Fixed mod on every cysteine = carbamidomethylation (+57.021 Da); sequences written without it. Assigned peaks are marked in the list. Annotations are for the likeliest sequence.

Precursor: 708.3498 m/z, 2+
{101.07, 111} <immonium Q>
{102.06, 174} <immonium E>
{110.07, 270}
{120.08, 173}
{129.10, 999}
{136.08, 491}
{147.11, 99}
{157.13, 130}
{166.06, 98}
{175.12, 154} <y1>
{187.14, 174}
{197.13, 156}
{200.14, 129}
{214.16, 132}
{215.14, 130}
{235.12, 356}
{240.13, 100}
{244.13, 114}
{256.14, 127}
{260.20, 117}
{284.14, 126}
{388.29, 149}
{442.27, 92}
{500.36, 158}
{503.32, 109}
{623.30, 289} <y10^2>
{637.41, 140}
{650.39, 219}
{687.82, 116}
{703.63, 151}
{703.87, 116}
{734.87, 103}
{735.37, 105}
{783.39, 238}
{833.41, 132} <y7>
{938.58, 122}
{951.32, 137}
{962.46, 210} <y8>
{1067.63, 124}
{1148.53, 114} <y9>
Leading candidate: GLPWETNDQSLR
Confidence: 90%
Other possibilities: none found
PTMs: none
Chemical formula: C61H94N18O21
Precursor mass error: +0.7 ppm
Share of listed intensity explained: 16%
From protein: RRM domain-containing protein (Uncharacterized, D7FN41)
Protein positions: 169-180
Protein's organism: Ectocarpus siliculosus
Neutral mass: 1414.685 Da
Probably mixed in: QLEDGRTLSDYNIQKESTLHLVLR, 4+, precursor 707.88. Ions: y4 = 500.36, y5 = 637.41, y8 = 938.58, y9 = 1067.63

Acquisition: The sample was taken from Ectocarpus siliculosus. Proteolytic enzyme: trypsin. Recorded with HCD fragmentation (instrument: Q Exactive HF-X).